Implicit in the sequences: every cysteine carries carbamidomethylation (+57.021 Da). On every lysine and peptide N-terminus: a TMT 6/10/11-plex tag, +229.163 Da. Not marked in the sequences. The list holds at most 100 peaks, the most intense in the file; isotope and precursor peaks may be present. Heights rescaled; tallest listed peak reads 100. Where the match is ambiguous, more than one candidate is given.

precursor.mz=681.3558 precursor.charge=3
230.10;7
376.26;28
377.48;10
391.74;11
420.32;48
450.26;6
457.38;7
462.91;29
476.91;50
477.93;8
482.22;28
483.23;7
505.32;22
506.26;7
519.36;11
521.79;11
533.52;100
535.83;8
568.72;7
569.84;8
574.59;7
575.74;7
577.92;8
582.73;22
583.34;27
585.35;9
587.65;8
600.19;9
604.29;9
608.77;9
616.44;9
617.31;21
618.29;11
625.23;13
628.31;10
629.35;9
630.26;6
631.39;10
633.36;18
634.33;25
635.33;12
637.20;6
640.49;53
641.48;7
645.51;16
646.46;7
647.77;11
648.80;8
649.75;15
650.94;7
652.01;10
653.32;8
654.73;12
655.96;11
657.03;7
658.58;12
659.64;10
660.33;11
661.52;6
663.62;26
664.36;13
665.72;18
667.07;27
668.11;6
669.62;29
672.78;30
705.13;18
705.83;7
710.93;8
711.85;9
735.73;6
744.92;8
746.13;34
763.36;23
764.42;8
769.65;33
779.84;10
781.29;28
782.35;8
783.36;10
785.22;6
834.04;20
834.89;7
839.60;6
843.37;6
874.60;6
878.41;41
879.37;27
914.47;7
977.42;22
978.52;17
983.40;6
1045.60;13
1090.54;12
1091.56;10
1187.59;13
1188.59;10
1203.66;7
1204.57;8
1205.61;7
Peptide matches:
1) HDYHGILVDEEEK 0.99
PTMs: only the fixed ones; Elemental formula: C85[13C]8H142N20[15N]2O29; Backbone bonds with an ion: 10 of 12; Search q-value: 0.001; Precursor neutral mass: 2041.046 Da; Cleavage: one end was not made by the enzyme; Residues whose order the peaks leave open: H1-D2, Y3-H4
Interpreted peaks: 533.52 (b(7) 2+) | 640.49 (b(9) 2+) | 476.91 (b(6) 2+) | 420.32 (b(5) 2+) | 878.41 (y(5)) | 769.65 (b(11) 2+) | 376.26 (y(1)) | 482.22 (b(2)) | 879.37 (y(5) iso1) | 634.33 (y(3)) | 763.36 (y(4)) | 977.42 (y(6)) | 582.73 (b(8) 2+) | 505.32 (y(2)) | 617.31 (a(3) or y(3)-NH3) | 834.04 (b(12) 2+) | 705.13 (b(10) 2+) | 978.52 (y(6) iso1) | 1090.54 (y(7)) | 635.33 (y(3) iso1) | 391.74 (b(4) 2+) | 1091.56 (y(7) iso1) | 506.26 (y(2) iso1) | 483.23 (b(2) iso1) | 1203.66 (y(8))

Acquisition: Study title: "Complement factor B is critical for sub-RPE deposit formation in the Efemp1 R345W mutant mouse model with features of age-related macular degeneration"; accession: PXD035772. Sample: Mus musculus. Proteolysis was carried out with trypsin. Note that the data were acquired on Orbitrap Fusion Lumos with CID fragmentation. Low-resolution MS/MS; allow 0.5 m/z on fragment masses.